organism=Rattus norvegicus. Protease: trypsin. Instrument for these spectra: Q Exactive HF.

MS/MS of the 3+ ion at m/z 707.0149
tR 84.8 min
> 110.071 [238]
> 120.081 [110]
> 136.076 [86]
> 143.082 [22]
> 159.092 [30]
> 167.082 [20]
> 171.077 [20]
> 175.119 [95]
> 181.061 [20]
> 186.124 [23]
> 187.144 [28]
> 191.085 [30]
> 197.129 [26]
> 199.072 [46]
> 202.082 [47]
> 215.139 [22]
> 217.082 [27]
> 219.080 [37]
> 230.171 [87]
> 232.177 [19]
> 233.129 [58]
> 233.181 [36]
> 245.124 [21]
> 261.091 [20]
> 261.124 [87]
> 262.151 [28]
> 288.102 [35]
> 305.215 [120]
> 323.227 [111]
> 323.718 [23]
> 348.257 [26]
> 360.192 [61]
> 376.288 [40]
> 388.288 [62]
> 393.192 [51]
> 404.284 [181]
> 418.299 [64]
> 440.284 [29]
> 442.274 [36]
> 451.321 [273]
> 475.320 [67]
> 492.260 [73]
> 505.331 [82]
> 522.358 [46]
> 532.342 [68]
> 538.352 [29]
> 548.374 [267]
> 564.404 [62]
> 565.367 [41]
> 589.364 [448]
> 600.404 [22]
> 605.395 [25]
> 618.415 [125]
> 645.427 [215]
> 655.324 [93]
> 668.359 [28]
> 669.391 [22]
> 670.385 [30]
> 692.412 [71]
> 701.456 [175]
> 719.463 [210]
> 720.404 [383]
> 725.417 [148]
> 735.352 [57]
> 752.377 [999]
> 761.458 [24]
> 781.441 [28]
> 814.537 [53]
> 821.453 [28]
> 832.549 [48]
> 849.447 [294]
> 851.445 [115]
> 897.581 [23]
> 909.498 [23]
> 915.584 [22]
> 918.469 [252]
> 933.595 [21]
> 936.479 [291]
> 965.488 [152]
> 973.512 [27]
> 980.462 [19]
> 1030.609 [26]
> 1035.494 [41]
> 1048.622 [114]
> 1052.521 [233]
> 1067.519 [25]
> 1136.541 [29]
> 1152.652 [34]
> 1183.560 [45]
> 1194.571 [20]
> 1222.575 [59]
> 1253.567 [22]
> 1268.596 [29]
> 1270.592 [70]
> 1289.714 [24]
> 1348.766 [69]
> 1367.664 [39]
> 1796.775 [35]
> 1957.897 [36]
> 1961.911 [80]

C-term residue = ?
That is arginine (R).

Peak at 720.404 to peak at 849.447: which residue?
Here the gap is 129.043, a match for glutamate (E) with its residue mass of 129.043.

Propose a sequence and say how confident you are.
[TMTpro]-VAGGMESMSNVPYVMSR
ID confidence: very strong, 99%

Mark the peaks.
136.076 is Imm-Y, 175.119 is y1, 191.085 is internal SM-CO, 197.129 is internal VP, 199.072 is internal ES-H2O, 202.082 is internal SN, 217.082 is internal ES, 219.080 is internal SM, 233.129 is internal PY-CO, 245.124 is y2-NH3, 261.091 is internal ME, 261.124 is internal PY, 262.151 is y2, 305.215 is whole tag, 360.192 is internal VPY, 376.288 is a1, 393.192 is y3, 404.284 is b1, 475.320 is b2, 492.260 is y4, 532.342 is b3, 589.364 is b4, 655.324 is y5, 692.412 is a5, 720.404 is b5, 735.352 is y6-NH3, 752.377 is y6, 821.453 is a6, 849.447 is b6, 851.445 is y7, 918.469 is b7-H2O, 936.479 is b7, 965.488 is y8, 1035.494 is y9-NH3, 1052.521 is y9, 1067.519 is b8, 1136.541 is b9-H2O, 1183.560 is y10, 1253.567 is y11-NH3, 1268.596 is b10, 1270.592 is y11, 1367.664 is b11